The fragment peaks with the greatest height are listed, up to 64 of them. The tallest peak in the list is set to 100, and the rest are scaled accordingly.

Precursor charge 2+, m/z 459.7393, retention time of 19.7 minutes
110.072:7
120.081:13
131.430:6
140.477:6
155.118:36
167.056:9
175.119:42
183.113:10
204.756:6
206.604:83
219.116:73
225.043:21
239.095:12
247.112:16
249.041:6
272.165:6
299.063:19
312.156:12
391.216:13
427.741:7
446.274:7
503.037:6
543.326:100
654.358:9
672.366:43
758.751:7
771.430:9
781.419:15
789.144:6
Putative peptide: M[Oxidation]VEPSALR (near certain)
Molecular formula: C38H67N11O13S
Monoisotopic mass: 917.4641 Da
Error: -0.0 ppm
Bonds covered: 5 of 7
Precursor neutral mass: 917.464 Da
Marked peaks: 543.326 -> y5 | 219.116 -> a2 | 672.366 -> y6 | 175.119 -> y1 | 247.112 -> b2 | 312.156 -> b3-CH4SO | 183.113 -> b2-CH4SO | 771.430 -> y7 | 654.358 -> y6-H2O | 427.741 -> prec-CH4SO^2 | 446.274 -> y4 | 272.165 -> y5^2

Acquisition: Sampled organism(s): Pyrococcus furiosus. Experimental condition: strain: HisOnly; material: His-tag affinity eluate from cell lysate; genotype: plasmid expressing 6xHis-tag only; treatment: pulldown bait: His-tag only (control); time: 12 hours growth; medium: half-strength SME with yeast extract, peptone, pyruvate; setting: 95 °C, anaerobic. Protease for the digest: trypsin. Acquired on Q Exactive HF.